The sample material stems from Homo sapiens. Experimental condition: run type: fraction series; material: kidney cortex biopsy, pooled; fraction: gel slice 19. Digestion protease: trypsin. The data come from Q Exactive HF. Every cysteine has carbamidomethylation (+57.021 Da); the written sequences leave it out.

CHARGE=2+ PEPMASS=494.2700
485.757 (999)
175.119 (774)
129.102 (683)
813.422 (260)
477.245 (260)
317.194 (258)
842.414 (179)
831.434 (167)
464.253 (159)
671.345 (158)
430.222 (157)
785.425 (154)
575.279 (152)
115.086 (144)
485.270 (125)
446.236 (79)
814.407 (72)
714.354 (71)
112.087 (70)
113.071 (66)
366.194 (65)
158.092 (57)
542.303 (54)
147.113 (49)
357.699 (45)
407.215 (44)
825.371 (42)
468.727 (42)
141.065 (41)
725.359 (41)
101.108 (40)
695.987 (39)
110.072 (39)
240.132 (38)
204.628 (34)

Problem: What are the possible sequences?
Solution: KQREEAAR
Certainty: near certain, 99%

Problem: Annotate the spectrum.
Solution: 101.108 [a1] | 112.087 [imm R-NH3] | 158.092 [y1-NH3] | 175.119 [y1] | 240.132 [b2-NH3] | 317.194 [y3] | 366.194 [y6(2+)] | 407.215 [b7(2+)] | 430.222 [y7(2+)] | 446.236 [y4] | 485.270 [precursor-H2O(2+)] | 485.757 [precursor-NH3(2+)] | 542.303 [b4] | 575.279 [y5] | 671.345 [b5] | 714.354 [y6-NH3] | 725.359 [b6-NH3] | 785.425 [a7] | 813.422 [b7] | 842.414 [y7-NH3]

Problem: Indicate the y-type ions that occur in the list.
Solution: y1, y3, y4, y5, y6 and y7.

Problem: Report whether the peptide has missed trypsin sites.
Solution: 2, after K1 and R3.

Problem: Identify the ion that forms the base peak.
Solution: The peak at m/z 485.757 belongs to precursor-NH3(2+), i.e. the whole peptide after loss of ammonia.